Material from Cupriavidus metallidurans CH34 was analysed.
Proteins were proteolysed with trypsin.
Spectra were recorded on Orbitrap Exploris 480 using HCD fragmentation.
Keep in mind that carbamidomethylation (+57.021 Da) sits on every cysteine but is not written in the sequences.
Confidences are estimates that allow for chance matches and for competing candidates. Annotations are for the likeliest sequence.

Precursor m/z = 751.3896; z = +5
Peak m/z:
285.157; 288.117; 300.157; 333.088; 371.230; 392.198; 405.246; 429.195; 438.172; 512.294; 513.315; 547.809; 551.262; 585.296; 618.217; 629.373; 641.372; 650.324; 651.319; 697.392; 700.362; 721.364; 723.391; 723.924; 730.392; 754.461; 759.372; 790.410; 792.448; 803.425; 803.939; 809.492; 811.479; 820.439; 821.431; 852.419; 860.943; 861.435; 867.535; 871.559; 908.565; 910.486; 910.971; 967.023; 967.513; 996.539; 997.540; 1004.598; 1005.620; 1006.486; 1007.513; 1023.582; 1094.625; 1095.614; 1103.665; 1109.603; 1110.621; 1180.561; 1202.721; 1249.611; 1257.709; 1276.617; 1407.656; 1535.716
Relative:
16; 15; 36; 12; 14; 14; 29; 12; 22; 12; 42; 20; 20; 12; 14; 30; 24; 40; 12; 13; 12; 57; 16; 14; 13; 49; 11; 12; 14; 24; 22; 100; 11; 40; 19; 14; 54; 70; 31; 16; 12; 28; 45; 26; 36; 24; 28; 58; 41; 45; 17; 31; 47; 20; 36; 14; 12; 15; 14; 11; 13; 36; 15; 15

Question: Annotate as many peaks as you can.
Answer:
513.315: y4+
641.372: y5+
754.461: y6+
867.535: y7+
1004.598: y8+
1103.665: y9+
1202.721: y10+
803.425: y14++
860.943: y15++
910.486: y16++
967.023: y17++
1109.603: y19++
438.172: b5+
551.262: b6+
650.324: b7+
721.364: b8+
820.439: b9+
1006.486: b11+
1535.716: b16+
759.372: b16-H2O++
852.419: b17-H2O++
288.117: int ETG
300.157: int AVE
333.088: int DCG
429.195: int EGLE

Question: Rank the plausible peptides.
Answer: DAGGHIVAVEGLETGEWVLVDCGDAVVHILQPQLR 99%

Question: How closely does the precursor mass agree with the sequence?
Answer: Referenced to the computed m/z of 751.3871, the error is +3.3 ppm.

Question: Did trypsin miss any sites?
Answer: No, none.

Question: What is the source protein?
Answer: Ribosomal silencing factor RsfS (rsfS, Q1LQA9), residues 69 to 103.

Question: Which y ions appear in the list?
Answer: y4, y5, y6, y7, y8, y9, y10, y14, y15, y16, y17 and y19.